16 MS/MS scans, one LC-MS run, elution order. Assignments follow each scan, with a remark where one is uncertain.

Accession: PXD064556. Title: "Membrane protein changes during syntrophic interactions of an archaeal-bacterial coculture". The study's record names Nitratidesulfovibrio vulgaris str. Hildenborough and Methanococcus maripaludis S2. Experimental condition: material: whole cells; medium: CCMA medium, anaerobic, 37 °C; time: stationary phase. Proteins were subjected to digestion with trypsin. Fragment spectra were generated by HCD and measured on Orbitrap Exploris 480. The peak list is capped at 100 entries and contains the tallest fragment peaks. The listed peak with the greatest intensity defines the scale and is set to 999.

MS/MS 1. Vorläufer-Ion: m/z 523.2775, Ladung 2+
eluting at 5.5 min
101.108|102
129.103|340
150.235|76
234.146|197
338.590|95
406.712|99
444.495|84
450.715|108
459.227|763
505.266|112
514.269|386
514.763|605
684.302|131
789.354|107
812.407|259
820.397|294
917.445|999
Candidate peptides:
  KPSGNRGDSK (75%)
Assignments: 101.11 a1, 129.10 y1-H2O, 234.15 y2, 406.71 b8++, 450.72 y9-NH3++, 459.23 y9++, 514.27 precursor-H2O++, 514.76 precursor-NH3++, 812.41 b8, 820.40 y8, 917.45 y9

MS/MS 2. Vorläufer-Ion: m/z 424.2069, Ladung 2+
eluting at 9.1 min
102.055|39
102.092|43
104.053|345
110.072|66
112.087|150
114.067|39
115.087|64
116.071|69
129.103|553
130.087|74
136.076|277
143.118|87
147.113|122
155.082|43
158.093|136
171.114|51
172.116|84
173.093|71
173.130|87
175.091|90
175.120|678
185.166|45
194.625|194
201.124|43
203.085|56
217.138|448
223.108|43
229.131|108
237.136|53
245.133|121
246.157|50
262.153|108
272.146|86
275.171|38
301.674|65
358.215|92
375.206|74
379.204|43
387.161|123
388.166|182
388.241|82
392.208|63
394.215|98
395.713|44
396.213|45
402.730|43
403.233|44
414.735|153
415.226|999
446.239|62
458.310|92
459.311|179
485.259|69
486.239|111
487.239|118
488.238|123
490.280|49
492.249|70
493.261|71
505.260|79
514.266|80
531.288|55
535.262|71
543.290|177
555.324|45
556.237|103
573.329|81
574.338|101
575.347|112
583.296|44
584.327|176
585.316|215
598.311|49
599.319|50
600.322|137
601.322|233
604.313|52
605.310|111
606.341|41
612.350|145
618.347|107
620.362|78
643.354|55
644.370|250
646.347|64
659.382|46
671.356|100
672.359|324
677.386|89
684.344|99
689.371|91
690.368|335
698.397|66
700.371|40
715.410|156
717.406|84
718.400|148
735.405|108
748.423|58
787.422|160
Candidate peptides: no confident match
Several fragments fit a peptide of similar m/z: MAIQQGAK/2 at m/z 423.73, with 147.11 y1, 203.09 b2, 275.17 y3, 403.23 y4, 531.29 y5, 644.37 y6, 715.41 y7

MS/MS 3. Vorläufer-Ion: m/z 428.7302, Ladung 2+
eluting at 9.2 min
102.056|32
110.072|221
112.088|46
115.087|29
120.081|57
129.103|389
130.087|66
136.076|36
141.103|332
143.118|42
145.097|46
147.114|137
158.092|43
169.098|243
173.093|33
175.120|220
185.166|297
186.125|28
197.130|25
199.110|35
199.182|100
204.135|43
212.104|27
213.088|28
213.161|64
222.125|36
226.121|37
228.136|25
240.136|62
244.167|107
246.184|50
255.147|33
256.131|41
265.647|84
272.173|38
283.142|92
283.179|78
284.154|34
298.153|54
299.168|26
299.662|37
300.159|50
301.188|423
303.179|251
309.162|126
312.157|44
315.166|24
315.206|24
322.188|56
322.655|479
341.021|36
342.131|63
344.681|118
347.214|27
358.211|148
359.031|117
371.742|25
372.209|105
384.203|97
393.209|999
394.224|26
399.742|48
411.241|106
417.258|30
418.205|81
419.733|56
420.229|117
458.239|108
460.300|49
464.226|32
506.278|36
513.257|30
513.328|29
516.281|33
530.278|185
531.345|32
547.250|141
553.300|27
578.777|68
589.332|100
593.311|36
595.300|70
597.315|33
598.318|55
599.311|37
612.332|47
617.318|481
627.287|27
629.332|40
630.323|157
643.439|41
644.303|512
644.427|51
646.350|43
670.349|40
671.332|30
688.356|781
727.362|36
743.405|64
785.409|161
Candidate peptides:
  LVPEDQR (80%)
Assignments: 102.06 imm E, 112.09 imm R-NH3, 158.09 y1-NH3, 175.12 y1, 185.17 a2, 213.16 b2, 303.18 y2, 322.66 y5++, 418.21 y3, 547.25 y4, 644.30 y5

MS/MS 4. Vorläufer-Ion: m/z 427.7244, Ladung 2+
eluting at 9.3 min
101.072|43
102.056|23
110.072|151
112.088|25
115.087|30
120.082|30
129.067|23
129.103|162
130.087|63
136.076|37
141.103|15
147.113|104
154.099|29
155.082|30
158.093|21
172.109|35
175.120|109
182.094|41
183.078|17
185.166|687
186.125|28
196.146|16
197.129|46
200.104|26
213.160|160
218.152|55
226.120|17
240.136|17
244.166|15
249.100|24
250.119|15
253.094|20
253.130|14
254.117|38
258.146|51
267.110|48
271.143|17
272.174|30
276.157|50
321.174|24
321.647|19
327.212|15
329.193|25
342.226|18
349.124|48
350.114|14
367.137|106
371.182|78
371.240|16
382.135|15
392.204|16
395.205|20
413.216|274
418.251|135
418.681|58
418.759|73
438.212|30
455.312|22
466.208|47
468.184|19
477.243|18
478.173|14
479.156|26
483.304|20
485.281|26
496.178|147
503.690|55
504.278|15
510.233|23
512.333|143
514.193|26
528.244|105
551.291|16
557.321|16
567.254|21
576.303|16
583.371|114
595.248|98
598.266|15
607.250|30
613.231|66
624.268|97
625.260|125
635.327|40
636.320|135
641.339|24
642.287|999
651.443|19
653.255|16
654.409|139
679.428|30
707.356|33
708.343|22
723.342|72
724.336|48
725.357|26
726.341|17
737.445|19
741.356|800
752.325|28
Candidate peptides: no peptide assigned

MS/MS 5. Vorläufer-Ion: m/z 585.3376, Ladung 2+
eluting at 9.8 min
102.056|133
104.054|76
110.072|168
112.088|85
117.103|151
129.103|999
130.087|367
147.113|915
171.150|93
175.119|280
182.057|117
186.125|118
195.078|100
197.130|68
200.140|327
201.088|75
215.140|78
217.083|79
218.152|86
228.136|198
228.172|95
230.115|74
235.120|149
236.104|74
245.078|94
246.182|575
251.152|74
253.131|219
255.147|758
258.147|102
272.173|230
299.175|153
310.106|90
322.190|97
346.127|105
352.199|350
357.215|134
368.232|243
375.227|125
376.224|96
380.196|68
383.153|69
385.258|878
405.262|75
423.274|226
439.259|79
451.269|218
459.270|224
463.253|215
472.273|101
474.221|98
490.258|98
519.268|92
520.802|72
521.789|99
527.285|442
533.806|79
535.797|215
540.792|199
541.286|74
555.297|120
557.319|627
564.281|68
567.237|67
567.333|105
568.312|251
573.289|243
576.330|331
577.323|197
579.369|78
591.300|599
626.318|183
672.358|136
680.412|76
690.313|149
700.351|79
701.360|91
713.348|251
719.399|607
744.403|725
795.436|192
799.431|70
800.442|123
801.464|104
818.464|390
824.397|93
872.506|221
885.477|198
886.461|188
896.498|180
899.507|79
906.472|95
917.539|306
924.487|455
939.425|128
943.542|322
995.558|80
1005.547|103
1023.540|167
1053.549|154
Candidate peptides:
  GSIIDKYFVK (40%)
Assignments: 129.10 y1-H2O, 130.09 y1-NH3, 147.11 y1, 228.17 y2-H2O, 246.18 y2, 258.15 b3, 376.22 y3-NH3, 576.33 precursor-H2O++, 799.43 y6, 906.47 b8-H2O, 924.49 b8, 1005.55 b9-H2O

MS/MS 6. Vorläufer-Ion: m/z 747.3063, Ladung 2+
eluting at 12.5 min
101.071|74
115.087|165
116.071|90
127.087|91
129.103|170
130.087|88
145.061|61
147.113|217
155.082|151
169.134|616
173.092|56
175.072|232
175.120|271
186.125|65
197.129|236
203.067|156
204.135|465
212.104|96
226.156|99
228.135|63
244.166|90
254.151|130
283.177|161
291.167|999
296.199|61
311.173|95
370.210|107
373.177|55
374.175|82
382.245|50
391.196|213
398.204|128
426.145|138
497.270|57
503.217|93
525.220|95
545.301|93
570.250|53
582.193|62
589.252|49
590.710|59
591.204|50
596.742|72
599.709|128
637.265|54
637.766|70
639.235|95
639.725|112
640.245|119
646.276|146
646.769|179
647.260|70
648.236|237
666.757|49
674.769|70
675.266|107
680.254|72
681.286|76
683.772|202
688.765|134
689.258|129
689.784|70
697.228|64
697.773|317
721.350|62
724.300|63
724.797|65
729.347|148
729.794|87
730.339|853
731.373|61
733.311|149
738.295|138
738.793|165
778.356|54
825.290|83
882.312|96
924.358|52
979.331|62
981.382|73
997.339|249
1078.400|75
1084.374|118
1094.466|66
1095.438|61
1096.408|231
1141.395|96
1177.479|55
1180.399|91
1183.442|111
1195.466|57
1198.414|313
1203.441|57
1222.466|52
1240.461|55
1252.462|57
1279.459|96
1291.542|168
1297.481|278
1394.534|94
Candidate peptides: unidentified

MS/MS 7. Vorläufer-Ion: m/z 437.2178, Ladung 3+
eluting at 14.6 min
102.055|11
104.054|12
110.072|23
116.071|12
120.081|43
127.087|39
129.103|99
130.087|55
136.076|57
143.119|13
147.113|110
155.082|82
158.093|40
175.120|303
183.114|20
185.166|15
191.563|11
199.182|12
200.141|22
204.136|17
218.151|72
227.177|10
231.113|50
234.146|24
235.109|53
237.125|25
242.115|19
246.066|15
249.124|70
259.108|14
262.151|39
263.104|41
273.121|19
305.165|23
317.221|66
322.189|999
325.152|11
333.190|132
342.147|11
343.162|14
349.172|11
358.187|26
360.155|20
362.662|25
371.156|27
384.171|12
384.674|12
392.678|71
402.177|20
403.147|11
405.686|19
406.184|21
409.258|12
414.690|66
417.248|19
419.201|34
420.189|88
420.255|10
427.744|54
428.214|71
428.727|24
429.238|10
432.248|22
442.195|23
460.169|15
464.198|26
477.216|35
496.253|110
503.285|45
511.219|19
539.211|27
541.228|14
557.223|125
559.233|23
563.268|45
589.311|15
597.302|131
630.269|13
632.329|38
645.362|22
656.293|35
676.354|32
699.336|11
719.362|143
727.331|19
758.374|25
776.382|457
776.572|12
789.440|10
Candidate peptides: unassigned

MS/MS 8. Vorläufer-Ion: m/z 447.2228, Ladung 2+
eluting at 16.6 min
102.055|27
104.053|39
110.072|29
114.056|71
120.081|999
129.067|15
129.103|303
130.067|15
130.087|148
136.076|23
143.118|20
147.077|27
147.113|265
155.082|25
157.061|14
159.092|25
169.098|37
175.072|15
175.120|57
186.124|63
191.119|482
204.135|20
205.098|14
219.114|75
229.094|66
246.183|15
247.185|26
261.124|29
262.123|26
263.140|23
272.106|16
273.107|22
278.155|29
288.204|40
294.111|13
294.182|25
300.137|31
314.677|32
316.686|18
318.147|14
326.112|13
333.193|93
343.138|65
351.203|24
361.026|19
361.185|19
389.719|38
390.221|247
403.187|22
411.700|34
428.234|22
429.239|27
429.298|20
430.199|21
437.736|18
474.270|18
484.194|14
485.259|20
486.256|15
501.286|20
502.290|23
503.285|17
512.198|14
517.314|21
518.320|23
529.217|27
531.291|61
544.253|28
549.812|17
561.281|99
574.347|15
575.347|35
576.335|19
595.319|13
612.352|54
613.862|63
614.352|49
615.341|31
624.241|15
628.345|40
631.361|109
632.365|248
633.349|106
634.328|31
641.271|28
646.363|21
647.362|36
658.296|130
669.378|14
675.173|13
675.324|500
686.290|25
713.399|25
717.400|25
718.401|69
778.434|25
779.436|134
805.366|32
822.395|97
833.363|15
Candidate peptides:
  AFNNNWK (80%)
Assignments: 120.08 imm F, 129.10 y1-H2O, 130.09 y1-NH3, 147.11 y1, 159.09 imm W, 191.12 a2, 219.11 b2, 229.09 internal-NN, 333.19 y2, 343.14 internal-NNN, 403.19 y6-NH3++, 411.70 y6++, 529.22 internal-NNNW, 544.25 y4-NH3, 561.28 y4, 658.30 y5-NH3, 675.32 y5, 805.37 y6-NH3, 822.40 y6

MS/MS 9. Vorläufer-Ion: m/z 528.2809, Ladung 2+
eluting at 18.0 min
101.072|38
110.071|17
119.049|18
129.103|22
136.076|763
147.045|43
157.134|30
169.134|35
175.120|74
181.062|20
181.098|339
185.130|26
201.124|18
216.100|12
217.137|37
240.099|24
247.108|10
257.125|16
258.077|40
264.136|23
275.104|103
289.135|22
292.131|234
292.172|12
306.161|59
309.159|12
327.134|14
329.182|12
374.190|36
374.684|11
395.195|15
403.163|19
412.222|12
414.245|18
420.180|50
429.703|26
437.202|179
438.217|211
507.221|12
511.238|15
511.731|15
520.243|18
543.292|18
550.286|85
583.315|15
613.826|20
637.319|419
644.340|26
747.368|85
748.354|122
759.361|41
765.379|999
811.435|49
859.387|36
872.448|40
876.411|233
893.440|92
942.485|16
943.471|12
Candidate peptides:
  LMDIAHEVK (35%)
Assignments: 110.07 imm H, 129.10 y1-H2O, 217.14 a2, 583.32 y5, 811.44 y7, 942.49 y8
Probable second peptide in the scan: YQQSIMMR/2 at m/z 528.75, with 175.12 y1, 292.13 b2, 306.16 y2, 437.20 y3, 507.22 b4, 550.29 y4, 637.32 y5, 765.38 y6

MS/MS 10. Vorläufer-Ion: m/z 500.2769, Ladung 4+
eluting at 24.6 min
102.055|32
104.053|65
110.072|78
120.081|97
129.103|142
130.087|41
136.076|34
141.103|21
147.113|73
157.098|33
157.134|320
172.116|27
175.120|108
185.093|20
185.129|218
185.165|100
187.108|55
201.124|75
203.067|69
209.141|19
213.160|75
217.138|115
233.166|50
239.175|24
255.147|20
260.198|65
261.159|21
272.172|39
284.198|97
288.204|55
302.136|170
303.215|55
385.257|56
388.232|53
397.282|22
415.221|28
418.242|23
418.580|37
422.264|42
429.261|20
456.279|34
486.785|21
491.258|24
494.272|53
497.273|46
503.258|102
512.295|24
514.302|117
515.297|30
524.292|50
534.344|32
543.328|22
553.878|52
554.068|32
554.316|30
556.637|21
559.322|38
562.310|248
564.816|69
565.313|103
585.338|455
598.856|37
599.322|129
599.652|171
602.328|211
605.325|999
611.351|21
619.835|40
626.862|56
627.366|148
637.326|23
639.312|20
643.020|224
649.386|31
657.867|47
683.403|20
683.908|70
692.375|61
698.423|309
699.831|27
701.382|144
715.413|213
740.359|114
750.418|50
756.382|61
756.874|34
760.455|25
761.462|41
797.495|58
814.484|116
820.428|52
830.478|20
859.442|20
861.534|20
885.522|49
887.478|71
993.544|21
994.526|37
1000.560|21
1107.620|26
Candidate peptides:
  ALENAERELEALRAEKR (98%)
Chemical formula: C83H144N28O29
Calculated mass: 1997.0654 Da
Error: +6.5 ppm
Assignments: 102.06 imm E, 157.13 a2, 175.12 y1, 185.13 b2, 303.22 y2, 422.26 y7++, 486.79 y8++, 524.29 y13+++, 543.33 y9++, 562.31 y14+++, 605.33 y15+++, 643.02 y16+++, 750.42 y12++

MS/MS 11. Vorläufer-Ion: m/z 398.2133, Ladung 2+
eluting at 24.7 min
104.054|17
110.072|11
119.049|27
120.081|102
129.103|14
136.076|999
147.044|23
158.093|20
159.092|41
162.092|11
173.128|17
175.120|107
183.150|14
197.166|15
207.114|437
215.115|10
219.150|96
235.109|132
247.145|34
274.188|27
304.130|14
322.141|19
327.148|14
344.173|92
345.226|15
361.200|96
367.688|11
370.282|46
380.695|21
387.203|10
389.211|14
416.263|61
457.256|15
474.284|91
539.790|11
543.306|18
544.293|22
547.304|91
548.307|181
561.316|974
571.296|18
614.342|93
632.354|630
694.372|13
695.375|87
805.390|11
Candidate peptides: not identified

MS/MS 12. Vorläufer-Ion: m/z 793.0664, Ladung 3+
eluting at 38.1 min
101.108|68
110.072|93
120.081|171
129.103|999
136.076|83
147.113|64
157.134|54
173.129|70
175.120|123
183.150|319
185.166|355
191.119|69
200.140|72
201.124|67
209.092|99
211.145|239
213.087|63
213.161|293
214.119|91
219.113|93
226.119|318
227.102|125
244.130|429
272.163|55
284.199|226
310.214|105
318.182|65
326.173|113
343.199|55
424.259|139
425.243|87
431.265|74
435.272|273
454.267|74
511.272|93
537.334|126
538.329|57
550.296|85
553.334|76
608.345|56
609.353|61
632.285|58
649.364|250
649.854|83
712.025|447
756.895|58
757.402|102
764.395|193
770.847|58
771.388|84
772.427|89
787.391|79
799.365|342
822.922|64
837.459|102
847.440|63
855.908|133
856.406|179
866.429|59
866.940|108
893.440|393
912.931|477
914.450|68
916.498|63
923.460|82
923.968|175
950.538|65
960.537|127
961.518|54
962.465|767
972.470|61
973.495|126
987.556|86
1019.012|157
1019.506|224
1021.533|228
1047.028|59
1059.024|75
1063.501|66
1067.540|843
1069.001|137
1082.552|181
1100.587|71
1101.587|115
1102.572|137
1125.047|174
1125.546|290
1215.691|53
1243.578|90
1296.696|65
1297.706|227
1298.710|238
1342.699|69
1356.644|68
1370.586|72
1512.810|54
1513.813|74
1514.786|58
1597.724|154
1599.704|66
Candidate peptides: none found

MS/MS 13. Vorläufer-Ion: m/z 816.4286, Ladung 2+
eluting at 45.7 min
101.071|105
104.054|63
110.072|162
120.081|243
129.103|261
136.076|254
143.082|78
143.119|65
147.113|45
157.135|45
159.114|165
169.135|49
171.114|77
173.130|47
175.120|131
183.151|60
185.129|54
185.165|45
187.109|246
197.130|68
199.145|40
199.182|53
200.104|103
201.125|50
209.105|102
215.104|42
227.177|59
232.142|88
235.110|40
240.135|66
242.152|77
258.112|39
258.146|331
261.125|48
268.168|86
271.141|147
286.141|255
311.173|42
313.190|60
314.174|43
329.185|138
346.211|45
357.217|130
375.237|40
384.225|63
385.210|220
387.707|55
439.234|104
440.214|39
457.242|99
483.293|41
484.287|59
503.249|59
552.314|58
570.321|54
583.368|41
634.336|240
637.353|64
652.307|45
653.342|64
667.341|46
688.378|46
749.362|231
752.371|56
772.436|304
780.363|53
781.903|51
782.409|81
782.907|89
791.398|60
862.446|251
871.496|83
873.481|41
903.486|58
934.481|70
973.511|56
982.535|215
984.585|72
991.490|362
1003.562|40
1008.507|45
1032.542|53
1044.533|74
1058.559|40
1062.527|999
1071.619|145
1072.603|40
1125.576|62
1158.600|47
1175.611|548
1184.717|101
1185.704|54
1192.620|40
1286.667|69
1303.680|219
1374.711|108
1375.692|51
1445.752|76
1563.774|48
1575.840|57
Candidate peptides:
  KEAQINLIDEMAEK (20%)
  KEAIQNLIDEMAEK (15%)
These differ by one swap of neighbours.
Assignments (first sequence): 101.07 imm Q, 104.05 imm M, 129.10 y1-H2O, 147.11 y1, 240.14 b2-H2O, 258.15 b2, 311.17 b3-H2O, 313.19 internal-AQI, 329.19 b3, 439.23 b4-H2O, 440.21 b4-NH3, 457.24 b4, 552.31 b5-H2O, 570.32 b5, 634.34 b11-H2O++, 667.34 b6-NH3, 752.37 y13++, 1062.53 y9, 1158.60 y10-NH3, 1175.61 y10, 1303.68 y11, 1374.71 y12
Probable second peptide in the scan: VADVVPYLENYLSLVPGKDTVR/3 at m/z 816.45, with 171.11 b2, 175.12 y1, 286.14 b3, 375.24 y3, 385.21 b4, 772.44 y7, 984.59 y9, 1071.62 y10

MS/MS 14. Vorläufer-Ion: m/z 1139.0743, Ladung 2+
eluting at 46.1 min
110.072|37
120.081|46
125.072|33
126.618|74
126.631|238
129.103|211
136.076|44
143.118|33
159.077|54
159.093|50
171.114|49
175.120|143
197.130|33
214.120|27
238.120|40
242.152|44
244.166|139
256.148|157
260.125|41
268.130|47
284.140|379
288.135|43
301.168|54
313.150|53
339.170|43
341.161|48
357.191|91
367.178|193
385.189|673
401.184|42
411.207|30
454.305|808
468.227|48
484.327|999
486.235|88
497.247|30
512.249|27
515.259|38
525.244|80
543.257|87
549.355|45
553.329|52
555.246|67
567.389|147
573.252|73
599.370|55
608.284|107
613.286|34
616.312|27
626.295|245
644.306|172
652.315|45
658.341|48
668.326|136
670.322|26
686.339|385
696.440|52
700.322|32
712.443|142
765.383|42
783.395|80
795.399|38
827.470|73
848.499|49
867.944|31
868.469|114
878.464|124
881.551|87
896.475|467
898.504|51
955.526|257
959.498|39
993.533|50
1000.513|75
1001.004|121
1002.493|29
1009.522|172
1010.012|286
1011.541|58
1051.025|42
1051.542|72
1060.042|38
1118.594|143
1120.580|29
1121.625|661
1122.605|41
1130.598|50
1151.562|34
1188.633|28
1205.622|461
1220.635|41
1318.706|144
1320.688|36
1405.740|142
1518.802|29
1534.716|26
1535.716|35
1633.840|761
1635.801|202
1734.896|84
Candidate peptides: not identified

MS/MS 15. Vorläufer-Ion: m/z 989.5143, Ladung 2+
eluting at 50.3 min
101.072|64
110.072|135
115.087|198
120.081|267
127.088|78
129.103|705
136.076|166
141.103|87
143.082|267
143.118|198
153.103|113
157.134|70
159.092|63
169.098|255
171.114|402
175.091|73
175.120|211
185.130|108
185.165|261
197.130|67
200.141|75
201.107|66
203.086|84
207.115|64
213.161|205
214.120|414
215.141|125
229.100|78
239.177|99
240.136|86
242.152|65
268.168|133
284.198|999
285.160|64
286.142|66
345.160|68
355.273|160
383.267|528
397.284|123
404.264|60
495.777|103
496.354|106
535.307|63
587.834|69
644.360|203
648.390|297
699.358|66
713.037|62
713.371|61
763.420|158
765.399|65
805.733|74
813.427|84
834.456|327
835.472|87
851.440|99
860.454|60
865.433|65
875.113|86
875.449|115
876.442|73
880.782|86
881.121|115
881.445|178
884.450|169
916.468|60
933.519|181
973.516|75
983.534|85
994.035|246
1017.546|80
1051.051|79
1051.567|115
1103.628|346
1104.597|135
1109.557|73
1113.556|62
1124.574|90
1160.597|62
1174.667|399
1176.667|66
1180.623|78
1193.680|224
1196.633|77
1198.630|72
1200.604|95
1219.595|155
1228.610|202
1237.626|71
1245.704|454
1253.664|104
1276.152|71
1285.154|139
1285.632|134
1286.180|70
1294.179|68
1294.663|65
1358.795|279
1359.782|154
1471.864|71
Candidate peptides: none found

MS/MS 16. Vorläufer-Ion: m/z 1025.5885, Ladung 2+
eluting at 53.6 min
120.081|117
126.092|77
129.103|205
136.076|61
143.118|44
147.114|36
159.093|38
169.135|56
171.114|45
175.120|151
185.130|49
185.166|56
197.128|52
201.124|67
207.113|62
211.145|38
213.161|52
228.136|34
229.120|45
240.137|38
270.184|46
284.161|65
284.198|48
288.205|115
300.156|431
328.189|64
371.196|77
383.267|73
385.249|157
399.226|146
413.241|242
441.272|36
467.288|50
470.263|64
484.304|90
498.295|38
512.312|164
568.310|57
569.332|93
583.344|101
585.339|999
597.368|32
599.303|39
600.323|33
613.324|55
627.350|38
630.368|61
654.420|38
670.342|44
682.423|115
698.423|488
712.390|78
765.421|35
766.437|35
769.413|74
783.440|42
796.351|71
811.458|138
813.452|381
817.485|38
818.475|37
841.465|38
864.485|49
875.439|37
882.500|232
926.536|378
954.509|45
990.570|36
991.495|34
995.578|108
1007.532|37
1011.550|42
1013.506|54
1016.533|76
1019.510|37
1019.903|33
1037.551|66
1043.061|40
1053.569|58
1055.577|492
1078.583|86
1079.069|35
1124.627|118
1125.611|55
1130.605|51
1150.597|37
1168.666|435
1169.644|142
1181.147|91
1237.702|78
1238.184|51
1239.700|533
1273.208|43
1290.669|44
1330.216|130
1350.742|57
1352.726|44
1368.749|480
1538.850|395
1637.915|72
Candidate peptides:
  LADLVK(+42.01)EALELDIPAELR (90%)
Chemical formula: C92H156N22O30
Calculated mass: 2049.1358 Da
Error: +13.0 ppm
Assignments: 126.09 imm K(ac)-NH3, 143.12 imm K(ac), 175.12 y1, 185.13 b2, 185.17 internal-LV-CO, 201.12 internal-DL-CO, 211.15 internal-IP, 213.16 internal-LV, 229.12 internal-DL, 270.18 internal-VK(+42.01), 288.21 y2, 300.16 b3, 328.19 internal-DLV, 371.20 internal-K(+42.01)EA, 383.27 internal-LVK(+42.01), 385.25 a4, 399.23 internal-VK(+42.01)E, 413.24 b4, 470.26 internal-VK(+42.01)EA, 498.30 b9++, 512.31 b5, 568.31 y5-NH3, 585.34 y5, 654.42 a6, 682.42 b6, 698.42 y6, 811.46 b7, 813.45 y7, 864.49 b8-H2O, 882.50 b8, 926.54 y8, 995.58 b9, 1055.58 y9, 1124.63 b10, 1168.67 y10, 1237.70 b11, 1239.70 y11, 1350.74 y12-H2O, 1352.73 b12, 1368.75 y12, 1538.85 y13, 1637.92 y14